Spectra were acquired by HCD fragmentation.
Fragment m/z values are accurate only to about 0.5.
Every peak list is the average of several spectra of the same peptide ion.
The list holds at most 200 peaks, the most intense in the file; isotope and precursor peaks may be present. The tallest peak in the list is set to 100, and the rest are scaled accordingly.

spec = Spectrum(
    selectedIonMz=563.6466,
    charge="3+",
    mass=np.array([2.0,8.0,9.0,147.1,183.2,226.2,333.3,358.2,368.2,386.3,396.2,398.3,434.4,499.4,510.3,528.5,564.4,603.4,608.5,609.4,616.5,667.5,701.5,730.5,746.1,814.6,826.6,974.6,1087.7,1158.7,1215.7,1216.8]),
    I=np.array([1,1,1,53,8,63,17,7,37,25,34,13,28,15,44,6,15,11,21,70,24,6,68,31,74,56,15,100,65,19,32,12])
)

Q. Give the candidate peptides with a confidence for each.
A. {"VVSSTGALC[+57.0215]LSEIPKK": "99%"}

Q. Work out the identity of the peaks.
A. {"147.1": "y(1)", "358.2": "b(8)²⁺", "608.5": "y(11)²⁺", "701.5": "y(6)", "746.1": "y(14)²⁺", "814.6": "y(7)", "974.6": "y(8)", "1087.7": "y(9)", "1158.7": "y(10)", "1215.7": "y(11)", "1216.8": "y(11) isotope"}

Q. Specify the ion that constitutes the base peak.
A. At m/z 974.6: y(8), corresponding to the last 8 residues (CLSEIPKK), charge 1+.

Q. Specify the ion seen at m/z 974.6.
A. Ion y(8) is the peak at m/z 974.6: the last 8 residues (CLSEIPKK), charge 1+.

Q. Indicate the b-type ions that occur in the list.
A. b8.

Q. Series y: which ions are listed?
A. y1, y6, y7, y8, y9, y10, y11 and y14.